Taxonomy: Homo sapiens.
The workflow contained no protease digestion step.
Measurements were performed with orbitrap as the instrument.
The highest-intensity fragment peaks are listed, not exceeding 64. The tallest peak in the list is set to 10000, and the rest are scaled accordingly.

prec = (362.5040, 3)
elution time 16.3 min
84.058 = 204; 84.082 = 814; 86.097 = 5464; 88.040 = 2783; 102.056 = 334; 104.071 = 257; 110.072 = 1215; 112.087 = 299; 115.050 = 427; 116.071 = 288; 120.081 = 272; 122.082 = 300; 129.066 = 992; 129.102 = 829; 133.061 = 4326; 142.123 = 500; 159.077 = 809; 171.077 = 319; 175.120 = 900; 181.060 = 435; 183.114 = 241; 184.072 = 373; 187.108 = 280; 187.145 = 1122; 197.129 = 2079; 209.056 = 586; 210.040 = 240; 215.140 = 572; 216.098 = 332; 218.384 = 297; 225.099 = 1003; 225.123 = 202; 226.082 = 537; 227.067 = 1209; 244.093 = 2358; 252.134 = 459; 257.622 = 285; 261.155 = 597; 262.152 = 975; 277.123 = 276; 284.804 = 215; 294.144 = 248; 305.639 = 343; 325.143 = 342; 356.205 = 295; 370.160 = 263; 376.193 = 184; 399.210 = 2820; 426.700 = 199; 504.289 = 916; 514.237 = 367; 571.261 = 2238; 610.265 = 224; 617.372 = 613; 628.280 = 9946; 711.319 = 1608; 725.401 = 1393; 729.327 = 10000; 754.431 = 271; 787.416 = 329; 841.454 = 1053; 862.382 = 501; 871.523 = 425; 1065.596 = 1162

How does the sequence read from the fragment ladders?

Precursor neutral mass is 1084.490 Da (m/z 362.5040, charge state 3+).

y series, C-terminal residue first, counted from water plus a proton (19.018):
y1 175.120: +156.102 = R
y2 262.152: +87.032 = S
y3 399.210: +137.058 = H
y4 514.237: +115.027 = D
y5 571.261: +57.024 = G
y6 628.280: +57.019 = G
y7 729.327: +101.047 = T
Remainder from the last y ion to MH+: 356.17 = residues left unassigned

These singly charged ions give only part of the sequence: [356.17 Da]TGGDHSR.

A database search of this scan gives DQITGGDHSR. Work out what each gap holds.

356.17 Da is DQI, whose residues add up to 356.170.
The peptide's calculated mass is 1084.490 Da.

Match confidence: very high
Ion assignments: y1 (175.120), y2 (262.152), y3 (399.210), y4 (514.237), y4^2 (257.622), y5 (571.261), y6 (628.280), y7 (729.327), b2 (244.093), y6-H2O (610.265), y6-H2O^2 (305.639), y7-H2O (711.319), b2-H2O (226.082), b2-NH3 (227.067), a1 (88.040), a2 (216.098), internal-GG (115.050), internal-TG (159.077), internal-IT-CO (187.145), internal-IT-H2O (197.129), internal-IT (215.140), internal-HS (225.099), immonium L/I (86.097), immonium H (110.072), immonium R-NH3 (112.087)